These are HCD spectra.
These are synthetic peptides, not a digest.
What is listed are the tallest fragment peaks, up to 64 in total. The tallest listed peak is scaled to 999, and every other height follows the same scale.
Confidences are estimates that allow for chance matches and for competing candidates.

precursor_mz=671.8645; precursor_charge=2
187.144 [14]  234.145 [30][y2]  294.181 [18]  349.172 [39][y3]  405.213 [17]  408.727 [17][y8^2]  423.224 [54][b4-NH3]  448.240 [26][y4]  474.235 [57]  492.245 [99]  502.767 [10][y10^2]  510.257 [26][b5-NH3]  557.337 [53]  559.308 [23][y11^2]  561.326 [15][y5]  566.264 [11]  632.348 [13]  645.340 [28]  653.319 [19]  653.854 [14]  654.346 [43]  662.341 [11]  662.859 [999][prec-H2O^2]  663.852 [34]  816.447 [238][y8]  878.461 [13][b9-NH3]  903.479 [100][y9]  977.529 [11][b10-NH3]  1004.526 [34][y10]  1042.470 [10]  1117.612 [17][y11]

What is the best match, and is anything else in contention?
QPLTSPSALVDSK
Confidence: confident